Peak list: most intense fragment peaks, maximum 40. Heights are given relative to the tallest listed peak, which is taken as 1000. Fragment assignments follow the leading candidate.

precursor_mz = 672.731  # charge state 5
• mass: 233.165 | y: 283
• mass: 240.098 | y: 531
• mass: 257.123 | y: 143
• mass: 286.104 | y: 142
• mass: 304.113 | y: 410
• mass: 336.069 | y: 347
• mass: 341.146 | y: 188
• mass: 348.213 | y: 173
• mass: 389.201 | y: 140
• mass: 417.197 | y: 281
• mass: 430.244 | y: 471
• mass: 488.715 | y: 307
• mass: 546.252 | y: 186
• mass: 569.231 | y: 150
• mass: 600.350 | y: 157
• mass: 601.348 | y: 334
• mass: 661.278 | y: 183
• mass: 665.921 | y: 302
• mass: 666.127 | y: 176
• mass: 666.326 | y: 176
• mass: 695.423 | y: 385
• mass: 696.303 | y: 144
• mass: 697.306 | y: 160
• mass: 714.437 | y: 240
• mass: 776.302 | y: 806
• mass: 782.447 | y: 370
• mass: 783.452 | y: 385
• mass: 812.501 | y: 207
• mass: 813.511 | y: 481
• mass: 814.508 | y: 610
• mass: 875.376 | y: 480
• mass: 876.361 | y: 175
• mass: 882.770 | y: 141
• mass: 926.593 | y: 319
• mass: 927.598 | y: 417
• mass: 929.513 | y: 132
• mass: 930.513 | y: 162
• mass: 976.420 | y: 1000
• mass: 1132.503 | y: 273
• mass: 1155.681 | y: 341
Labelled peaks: b2-NH3 240.098, b2 257.123, b3-NH3 341.146, y8(2+) 488.715, y4 546.252, b5-NH3 569.231, y5 661.278, b6-H2O 696.303, y6 776.302, y7 875.376, y23(3+) 882.770, y8 976.420, y10 1132.503
Shortlist:
1. QQTNNQTEVVKIIEKDVMEGVTVDDHMMK | fairly high, 90%
PTMs: none
Bond coverage: 8 of 28
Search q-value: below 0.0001
Species: Homo sapiens
Likely co-fragmented peptide: TSDLIVLGLPWK, charge 2, m/z 671.39; its peaks: b3 304.113, b4 417.197, y3 430.244, y5 600.350, y7 812.501

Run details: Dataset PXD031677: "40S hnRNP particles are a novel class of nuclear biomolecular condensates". The sample material stems from Homo sapiens. For digestion, trypsin was used.